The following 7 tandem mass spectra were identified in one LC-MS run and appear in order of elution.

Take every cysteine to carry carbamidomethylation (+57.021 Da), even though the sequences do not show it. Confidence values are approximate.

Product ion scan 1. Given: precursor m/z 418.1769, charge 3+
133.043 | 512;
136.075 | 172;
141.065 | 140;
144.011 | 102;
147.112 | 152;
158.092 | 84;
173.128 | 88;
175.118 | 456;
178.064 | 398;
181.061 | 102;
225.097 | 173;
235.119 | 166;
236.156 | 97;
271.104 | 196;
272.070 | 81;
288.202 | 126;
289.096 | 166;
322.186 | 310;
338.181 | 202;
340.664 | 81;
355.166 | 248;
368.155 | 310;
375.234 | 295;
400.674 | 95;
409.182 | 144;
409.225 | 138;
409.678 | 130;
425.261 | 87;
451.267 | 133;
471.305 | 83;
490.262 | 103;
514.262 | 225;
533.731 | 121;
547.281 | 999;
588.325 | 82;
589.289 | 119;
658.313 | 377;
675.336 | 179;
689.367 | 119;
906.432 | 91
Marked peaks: 175.118 [y1], 288.202 [y2], 425.261 [y3], 588.325 [y4], 689.367 [y5], 906.432 [y7], 533.731 [y8²⁺], 158.092 [y1-NH3], 133.043 [C(cam) immonium], 136.075 [Y immonium]
Proposed peptide: ADCGCTYHLR (secure, 99%)
Calculated monoisotopic mass: 1251.5125 Da
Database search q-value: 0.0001

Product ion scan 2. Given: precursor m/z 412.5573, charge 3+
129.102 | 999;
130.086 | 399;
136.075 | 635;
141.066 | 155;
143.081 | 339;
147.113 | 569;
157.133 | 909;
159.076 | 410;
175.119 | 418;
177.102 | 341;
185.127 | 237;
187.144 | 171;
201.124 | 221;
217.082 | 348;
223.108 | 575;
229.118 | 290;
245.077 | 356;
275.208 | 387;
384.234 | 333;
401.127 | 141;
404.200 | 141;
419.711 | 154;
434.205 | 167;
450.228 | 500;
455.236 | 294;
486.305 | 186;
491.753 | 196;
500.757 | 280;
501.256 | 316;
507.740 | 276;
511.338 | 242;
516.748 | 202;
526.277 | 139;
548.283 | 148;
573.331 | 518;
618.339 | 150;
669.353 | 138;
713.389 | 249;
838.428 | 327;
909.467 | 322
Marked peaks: 147.113 [y1], 618.339 [y6], 838.428 [y8], 419.711 [y8²⁺], 909.467 [y9], 455.236 [y9²⁺], 526.277 [y11²⁺], 185.127 [b2], 129.102 [y1-H2O], 130.086 [y1-NH3], 157.133 [a2], 136.075 [Y immonium]
Proposed peptide: ALAAAGYDGLVSK (probable, 90%)
Calculated monoisotopic mass: 1234.6558 Da
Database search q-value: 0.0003

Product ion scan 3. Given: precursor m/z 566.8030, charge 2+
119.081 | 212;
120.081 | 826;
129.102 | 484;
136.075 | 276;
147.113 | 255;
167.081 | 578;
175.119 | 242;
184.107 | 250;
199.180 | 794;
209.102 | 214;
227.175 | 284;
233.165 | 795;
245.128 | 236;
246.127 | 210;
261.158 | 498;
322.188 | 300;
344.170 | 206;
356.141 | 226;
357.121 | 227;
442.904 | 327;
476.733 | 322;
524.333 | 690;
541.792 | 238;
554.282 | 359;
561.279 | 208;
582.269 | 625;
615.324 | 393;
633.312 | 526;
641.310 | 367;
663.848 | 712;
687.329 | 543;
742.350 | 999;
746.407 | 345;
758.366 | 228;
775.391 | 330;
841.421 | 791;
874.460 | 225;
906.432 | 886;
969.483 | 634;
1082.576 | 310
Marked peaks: 147.113 [y1], 633.312 [y7], 746.407 [y8], 906.432 [y9], 227.175 [b2], 129.102 [y1-H2O], 199.180 [a2]
Proposed peptide: IICLGDSAVGK (probable, 90%)
Calculated monoisotopic mass: 1131.5958 Da
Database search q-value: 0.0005
Probable co-eluting peptide: QMNPFIQVTSHQNR, charge 3, m/z 567.28; its peaks: 175.119 [y1], 554.282 [y4], 641.310 [y5], 841.421 [y7], 969.483 [y8]

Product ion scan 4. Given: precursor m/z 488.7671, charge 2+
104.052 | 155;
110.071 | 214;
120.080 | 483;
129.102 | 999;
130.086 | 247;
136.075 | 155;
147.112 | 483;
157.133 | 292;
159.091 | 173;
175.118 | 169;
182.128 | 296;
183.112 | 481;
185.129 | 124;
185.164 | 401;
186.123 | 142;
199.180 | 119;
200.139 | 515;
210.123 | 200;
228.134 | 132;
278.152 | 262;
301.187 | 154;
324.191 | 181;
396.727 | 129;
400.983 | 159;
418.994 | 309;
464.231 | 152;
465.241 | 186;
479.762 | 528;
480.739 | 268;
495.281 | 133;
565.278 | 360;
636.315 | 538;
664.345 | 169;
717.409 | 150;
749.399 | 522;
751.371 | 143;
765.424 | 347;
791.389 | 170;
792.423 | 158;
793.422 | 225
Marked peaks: 147.112 [y1], 278.152 [y2], 464.231 [y3], 565.278 [y4], 636.315 [y5], 749.399 [y6], 228.134 [b2], 129.102 [y1-H2O], 130.086 [y1-NH3], 210.123 [b2-H2O], 324.191 [b3-NH3], 200.139 [a2], 479.762 [precursor-H2O²⁺], 157.133 [internal LA-CO], 185.129 [internal LA], 104.052 [M immonium], 159.091 [W immonium]
Proposed peptide: QVLATWMK (secure, 99%)
Calculated monoisotopic mass: 975.5212 Da
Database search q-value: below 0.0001

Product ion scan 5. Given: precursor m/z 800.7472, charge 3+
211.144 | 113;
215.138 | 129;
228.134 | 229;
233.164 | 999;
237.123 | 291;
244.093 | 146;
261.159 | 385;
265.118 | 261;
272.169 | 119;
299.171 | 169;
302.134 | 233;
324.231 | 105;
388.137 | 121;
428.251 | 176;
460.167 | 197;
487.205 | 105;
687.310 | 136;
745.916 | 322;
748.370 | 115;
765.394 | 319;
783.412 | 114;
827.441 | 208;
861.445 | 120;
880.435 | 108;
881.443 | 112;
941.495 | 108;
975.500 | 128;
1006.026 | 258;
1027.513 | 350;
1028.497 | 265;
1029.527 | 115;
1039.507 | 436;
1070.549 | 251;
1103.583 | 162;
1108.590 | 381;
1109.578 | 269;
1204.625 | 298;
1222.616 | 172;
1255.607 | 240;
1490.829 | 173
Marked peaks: 1039.507 [y9], 1490.829 [y13], 745.916 [y13²⁺], 827.441 [y14²⁺], 941.495 [y16²⁺], 1006.026 [y17²⁺], 1070.549 [y18²⁺], 261.159 [b2], 233.164 [a2], 388.137 [internal EEE], 487.205 [internal EEEV]
Proposed peptide: FLEEEVYPLLKPYGSVM(+15.99)ELK (probable, 90%)
Calculated monoisotopic mass: 2399.2334 Da
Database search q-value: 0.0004

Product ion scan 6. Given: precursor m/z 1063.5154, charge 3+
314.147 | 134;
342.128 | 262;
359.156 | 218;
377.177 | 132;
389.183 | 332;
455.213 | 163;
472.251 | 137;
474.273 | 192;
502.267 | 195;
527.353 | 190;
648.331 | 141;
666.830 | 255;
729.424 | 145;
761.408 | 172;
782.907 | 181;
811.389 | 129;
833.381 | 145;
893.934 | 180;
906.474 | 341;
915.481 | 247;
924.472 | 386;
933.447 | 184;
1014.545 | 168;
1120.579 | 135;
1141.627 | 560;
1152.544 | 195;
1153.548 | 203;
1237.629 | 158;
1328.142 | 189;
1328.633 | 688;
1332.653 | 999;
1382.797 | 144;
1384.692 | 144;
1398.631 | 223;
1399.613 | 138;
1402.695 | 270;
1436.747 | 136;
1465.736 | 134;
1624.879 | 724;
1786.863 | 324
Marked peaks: 377.177 [y3], 648.331 [y6], 761.408 [y7], 1332.653 [y12], 666.830 [y12²⁺], 1786.863 [y16], 893.934 [y16²⁺], 811.389 [b8], 924.472 [b9], 1402.695 [b13], 472.251 [y4-H2O], 906.474 [b9-H2O], 502.267 [b10-H2O²⁺], 1237.629 [b12-H2O], 1384.692 [b13-H2O], 342.128 [internal PDE], 455.213 [internal PDEL]
Proposed peptide: AVLHTDSSLPFSFPDELPNSCLLSALSDR (probable, 90%)
Calculated monoisotopic mass: 3187.5496 Da
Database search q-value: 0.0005

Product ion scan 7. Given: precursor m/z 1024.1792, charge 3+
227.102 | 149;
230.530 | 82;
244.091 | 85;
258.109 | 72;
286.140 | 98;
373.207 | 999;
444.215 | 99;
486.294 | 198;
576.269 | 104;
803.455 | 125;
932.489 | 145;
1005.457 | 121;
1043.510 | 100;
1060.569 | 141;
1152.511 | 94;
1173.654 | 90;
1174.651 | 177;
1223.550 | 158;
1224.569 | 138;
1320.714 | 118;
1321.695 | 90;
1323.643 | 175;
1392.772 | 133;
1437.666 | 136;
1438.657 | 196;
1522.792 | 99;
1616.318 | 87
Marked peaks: 373.207 [y3], 486.294 [y4], 803.455 [y7], 1060.569 [y9], 1173.654 [y10], 1320.714 [y11], 444.215 [b4], 1005.457 [b9], 1152.511 [b10], 1223.550 [b11], 1437.666 [b13], 227.102 [internal PE], 244.091 [internal DQ], 258.109 [internal QE], 286.140 [internal AVD], 1438.657 [b13 13C]
Proposed peptide: VTDQLGEDFFAVDLEAFLQEFGLLPEK (probable, 90%)
Calculated monoisotopic mass: 3069.5223 Da
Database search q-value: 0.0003

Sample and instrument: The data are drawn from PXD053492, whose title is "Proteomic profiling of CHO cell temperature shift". The material is from Cricetulus griseus. The sample: strain: CHO-K1 (monoclonal antibody producing); material: cells; medium: SFM-II; treatment: temperature shift to 31 °C. Enzyme used for proteolysis: trypsin. Fragmentation by HCD; spectra measured on Orbitrap Eclipse.